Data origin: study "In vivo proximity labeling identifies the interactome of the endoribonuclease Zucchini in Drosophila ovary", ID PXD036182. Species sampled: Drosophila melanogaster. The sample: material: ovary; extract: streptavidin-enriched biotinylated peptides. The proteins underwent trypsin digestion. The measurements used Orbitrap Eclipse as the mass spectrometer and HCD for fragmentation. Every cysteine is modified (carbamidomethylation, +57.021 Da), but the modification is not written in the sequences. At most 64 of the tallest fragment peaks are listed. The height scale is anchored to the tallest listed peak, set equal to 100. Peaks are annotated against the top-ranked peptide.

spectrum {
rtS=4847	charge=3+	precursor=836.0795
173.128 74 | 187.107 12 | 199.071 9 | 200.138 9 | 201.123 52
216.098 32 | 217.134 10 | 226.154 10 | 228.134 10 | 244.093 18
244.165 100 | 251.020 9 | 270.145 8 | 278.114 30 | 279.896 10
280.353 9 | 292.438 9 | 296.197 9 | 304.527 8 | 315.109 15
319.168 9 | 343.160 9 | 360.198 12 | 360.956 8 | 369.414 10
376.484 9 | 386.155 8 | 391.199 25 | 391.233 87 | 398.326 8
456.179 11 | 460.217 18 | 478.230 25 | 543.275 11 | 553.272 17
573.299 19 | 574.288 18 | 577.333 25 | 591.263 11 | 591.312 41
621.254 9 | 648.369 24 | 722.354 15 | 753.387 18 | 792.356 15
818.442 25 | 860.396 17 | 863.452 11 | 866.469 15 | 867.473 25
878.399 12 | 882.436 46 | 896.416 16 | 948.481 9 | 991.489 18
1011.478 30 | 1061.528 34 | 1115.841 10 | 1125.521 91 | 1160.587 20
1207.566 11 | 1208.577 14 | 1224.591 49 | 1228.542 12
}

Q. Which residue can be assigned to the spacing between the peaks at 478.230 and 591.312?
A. It works out to 113.082, which fits leucine or isoleucine (L/I) (residue mass 113.084).

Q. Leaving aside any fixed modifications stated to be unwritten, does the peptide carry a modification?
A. Yes, specifically oxidation on M17.

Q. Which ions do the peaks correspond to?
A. y_2 at 244.17; y_3 at 391.23; y_5 at 577.33; y_6 at 648.37; y_8 at 882.44; y_9 at 1011.48; y_10 at 1125.52; y_11 at 1224.59; b_2 at 201.12; b_4 at 478.23; b_5 at 591.31; b_6 at 722.35; b_8 at 896.42; y_2-18 at 226.15; y_8-64 at 818.44; y_10-64 at 1061.53; y_11-64 at 1160.59; y_11-17 at 1207.57; b_4-18 at 460.22; b_5-18 at 573.30; b_5-17 at 574.29; b_7-17 at 792.36; b_8-18 at 878.40; b_9-18 at 991.49; a_2 at 173.13; internal-SV at 187.11; internal-NL-28 at 200.14; internal-NE-28 at 216.10; internal-NL at 228.13; internal-NE at 244.09; internal-YN at 278.11; internal-VNE at 343.16; internal-IYN at 391.20; y_11-17+i at 1208.58

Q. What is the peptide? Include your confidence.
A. SIYNLMSSLSSVVNESM[+15.9949]ASVFPK
ID confidence: confident, 99%
Competing matches: none close

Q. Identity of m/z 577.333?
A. The signal at m/z 577.333 corresponds to y_5, namely the last 5 residues (SVFPK), charge 1+.

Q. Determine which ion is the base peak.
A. Ion y_2 is the peak at m/z 244.165: the last 2 residues (PK), charge 1+.

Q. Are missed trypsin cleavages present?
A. There are none.